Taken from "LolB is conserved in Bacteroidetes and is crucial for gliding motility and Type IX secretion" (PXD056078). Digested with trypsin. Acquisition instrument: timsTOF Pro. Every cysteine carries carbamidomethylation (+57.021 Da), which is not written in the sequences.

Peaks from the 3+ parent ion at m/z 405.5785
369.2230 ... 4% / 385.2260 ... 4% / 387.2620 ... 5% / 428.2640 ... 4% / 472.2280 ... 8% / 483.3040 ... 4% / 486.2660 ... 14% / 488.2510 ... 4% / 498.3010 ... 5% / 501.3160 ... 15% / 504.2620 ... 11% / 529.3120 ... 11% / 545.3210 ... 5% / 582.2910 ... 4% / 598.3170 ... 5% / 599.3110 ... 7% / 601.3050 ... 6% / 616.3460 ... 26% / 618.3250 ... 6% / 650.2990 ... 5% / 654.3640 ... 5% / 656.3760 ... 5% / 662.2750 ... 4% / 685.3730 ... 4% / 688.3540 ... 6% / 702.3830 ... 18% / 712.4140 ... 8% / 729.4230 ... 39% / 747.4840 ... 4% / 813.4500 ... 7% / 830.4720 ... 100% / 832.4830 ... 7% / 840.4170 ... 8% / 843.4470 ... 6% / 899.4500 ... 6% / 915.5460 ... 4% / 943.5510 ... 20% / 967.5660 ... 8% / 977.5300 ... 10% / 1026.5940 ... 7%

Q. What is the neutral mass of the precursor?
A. Applying (m/z − 1.00728) × 3 yields 1213.714 Da.

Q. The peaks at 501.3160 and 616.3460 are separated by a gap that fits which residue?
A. The gap amounts to 115.0300; the matching residue is aspartate (D) at residue mass 115.0269.

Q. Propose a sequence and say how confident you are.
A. VATITIDRPTK
Match probability: 0.99
Also possible: none

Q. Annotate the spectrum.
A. {"y4-H2O": 483.3040, "int(TIDR)": 486.2660, "y4": 501.3160, "y5-NH3": 599.3110, "y5": 616.3460, "y6": 729.4230, "y7-NH3": 813.4500, "y7": 830.4720, "y8": 943.5510, "b9": 967.5660, "y9-H2O": 1026.5940}

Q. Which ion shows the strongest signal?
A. The signal at m/z 830.4720 corresponds to y7, namely the last 7 residues (TIDRPTK), charge 1+.

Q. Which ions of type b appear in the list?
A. b9.

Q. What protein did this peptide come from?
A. Enoyl-CoA hydratase/isomerase (Fjoh_0936, A5FLF7), residues 14 to 24.

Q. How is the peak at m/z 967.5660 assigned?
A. The ion b9 accounts for m/z 967.5660: the first 9 residues (VATITIDRP), charge 1+.